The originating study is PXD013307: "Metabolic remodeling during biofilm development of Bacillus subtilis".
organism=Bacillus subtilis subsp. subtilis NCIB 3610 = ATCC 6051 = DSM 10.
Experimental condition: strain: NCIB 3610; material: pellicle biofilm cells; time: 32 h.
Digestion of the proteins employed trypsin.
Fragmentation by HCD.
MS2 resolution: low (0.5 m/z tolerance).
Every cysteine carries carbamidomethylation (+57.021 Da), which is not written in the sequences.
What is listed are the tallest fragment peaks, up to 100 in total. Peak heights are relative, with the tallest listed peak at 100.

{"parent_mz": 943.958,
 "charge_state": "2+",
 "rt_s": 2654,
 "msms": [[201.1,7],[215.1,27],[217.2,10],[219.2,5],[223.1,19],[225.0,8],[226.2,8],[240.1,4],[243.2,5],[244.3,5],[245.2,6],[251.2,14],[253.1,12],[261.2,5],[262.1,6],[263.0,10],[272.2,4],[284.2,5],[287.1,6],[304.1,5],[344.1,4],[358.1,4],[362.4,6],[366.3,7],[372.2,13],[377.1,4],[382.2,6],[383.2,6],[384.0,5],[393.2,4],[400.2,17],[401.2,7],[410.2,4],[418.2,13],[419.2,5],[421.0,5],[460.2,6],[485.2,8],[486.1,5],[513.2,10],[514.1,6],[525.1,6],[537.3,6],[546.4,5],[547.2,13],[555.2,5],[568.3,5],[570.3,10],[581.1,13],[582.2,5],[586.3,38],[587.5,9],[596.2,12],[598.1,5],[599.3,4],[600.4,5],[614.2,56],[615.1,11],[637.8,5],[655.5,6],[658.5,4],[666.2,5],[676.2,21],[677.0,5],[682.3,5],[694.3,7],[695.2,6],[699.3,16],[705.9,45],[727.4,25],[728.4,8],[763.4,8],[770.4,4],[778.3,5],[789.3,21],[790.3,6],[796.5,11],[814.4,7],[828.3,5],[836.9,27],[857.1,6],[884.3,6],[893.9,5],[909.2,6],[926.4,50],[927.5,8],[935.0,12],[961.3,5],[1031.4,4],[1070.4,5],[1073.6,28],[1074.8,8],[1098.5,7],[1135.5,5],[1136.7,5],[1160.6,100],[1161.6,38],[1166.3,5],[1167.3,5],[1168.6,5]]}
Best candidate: TLFDHISFHIEENER, probability 99%
Molecular formula: C84H123N23O27
Theoretical neutral mass: 1885.8959 Da
Bonds covered: 12 of 14
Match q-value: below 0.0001
Protein: Uncharacterized ABC transporter ATP-binding protein YfmR (yfmR, O06476)
Protein positions: 17-31
Identified fragments: 215.1 is b2, 287.1 is y2-NH3, 304.1 is y2, 344.1 is b3-H2O, 400.2 is y3-H2O, 418.2 is y3, 547.2 is y4, 581.1 is y9²⁺, 586.3 is a5, 596.2 is b5-H2O, 614.2 is b5, 615.1 is b5 13C, 676.2 is y5, 677.0 is y5 13C, 699.3 is a6, 705.9 is y11²⁺, 727.4 is b6, 728.4 is b6 13C, 763.4 is y12²⁺, 789.3 is y6, 790.3 is y6 13C, 796.5 is b7-H2O, 814.4 is b7, 836.9 is y13²⁺, 926.4 is y7, 927.5 is y7 13C, 935.0 is p-H2O²⁺, 961.3 is b8, 1073.6 is y8, 1098.5 is b9, 1160.6 is y9, 1161.6 is y9 13C